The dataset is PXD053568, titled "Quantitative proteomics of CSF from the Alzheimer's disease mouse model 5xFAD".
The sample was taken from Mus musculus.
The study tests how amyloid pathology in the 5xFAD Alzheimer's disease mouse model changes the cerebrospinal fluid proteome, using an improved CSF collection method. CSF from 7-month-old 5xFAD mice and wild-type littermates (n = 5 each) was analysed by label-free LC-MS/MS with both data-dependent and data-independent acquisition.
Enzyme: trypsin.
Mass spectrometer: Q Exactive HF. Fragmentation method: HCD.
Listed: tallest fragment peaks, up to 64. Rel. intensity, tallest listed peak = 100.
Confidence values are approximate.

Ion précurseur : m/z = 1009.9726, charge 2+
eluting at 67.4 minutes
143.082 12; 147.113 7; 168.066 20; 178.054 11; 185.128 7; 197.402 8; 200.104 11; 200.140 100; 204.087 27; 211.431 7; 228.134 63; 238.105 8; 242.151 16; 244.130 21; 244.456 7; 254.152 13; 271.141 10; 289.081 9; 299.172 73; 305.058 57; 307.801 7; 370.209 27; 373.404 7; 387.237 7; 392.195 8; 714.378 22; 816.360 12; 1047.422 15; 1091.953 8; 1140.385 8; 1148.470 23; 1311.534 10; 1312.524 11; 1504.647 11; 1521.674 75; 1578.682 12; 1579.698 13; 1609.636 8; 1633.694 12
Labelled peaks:
143.08,int AA
147.11,y1
185.13,int IA
200.10,int AQ
200.14,a2
228.13,b2
244.13,y2-NH3
271.14,int AAQ
299.17,b3
370.21,b4
816.36,y13-H2O 2+
1047.42,y8
1148.47,y9
1311.53,y10
1504.65,y12-NH3
1521.67,y12
Possible identities: {"[Carbamidomethyl]-GIAAQPLYTGYC[Carbamidomethyl]NYENK": "favoured, 70%"}
Measured neutral mass: 2017.931 Da